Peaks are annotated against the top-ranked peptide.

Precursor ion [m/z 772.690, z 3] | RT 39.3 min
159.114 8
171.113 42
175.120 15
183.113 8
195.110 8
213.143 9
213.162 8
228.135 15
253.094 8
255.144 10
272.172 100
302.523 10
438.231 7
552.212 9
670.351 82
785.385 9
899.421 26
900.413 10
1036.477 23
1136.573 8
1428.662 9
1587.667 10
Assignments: 175.12 y1 +R | 272.17 y2 +P | 670.35 y6 | 785.39 y7 +D | 899.42 y8 +N | 1036.48 y9 +H | 1587.67 y13 | 171.11 b2 +LG | 228.14 b3 +G | 255.14 y2-NH3 | 552.21 internal-EVC(cam)Y
Sequence: LGGSSVEVC(cam)YEVHNDPTAEPR
Chance of being right: 0.90
Other possibilities: none
PTMs: carbamidomethylation on C9 | Molecular formula: C97H150N28O36S | Intensity explained: 79% | Bonds covered: 9 of 20 | Order not fixed by the main ion series: L1-G2, S4-V8, C9-V12, P16-E19

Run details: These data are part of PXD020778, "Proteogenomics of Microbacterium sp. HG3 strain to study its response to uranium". Material from Microbacterium sp. was analysed. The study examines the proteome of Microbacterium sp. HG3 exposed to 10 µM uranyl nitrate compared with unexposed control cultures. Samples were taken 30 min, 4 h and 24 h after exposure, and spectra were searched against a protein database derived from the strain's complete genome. Conditions of this sample: strain: HG3. Digested with trypsin. Acquisition was done on Q Exactive HF.